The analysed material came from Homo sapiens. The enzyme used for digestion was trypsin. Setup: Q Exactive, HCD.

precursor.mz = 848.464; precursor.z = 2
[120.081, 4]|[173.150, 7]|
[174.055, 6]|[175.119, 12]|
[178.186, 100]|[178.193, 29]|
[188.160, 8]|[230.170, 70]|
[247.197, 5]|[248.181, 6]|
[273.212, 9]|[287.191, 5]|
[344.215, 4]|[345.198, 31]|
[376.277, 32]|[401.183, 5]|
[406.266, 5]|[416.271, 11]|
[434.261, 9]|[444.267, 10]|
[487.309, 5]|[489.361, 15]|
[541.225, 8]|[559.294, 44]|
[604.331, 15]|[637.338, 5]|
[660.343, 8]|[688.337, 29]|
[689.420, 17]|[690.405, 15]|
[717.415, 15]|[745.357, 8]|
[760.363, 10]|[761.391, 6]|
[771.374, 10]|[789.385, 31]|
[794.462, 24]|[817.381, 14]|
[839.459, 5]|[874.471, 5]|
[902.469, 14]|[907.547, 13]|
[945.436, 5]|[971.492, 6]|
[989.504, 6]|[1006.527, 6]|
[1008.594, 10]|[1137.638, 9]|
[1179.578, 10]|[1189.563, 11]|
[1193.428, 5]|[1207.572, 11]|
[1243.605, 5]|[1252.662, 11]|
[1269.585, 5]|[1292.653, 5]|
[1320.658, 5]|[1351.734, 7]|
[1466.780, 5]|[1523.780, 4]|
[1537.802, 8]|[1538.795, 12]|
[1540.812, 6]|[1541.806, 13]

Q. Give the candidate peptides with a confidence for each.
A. [TMT6plex]-DVDETISW[Dioxidation]IK[TMT6plex]
Probability correct: 0.90
Not ruled out: none

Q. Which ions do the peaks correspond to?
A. y(1) (376.277), y(2) (489.361), y(4) (794.462), y(5) (907.547), y(6) (1008.594), y(7) (1137.638), y(8) (1252.662), y(9) (1351.734), b(1) (345.198), b(2) (444.267), b(3) (559.294), b(4) (688.337), b(5) (789.385), b(6) (902.469), b(7) (989.504), b(8) (1207.572), b(9) (1320.658), y(3)-H2O (689.420), y(3)-NH3 (690.405), b(5)-H2O (771.374), b(7)-H2O (971.492), b(8)-H2O (1189.563), a(2) (416.271), a(4) (660.343), a(5) (761.391), a(6) (874.471), a(8) (1179.578), a(9) (1292.653), prec-H2O^2 (839.459), tag ion (230.170)

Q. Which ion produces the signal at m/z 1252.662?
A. Peak m/z 1252.662 -> y(8): the last 8 residues (DETISWIK), charge 1+.

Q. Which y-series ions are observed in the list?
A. y1, y2, y4, y5, y6, y7, y8 and y9.

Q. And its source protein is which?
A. Spectrin alpha chain, non-erythrocytic 1 (SPTAN1, Q13813), residues 263 to 272.

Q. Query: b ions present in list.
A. b1, b2, b3, b4, b5, b6, b7, b8 and b9.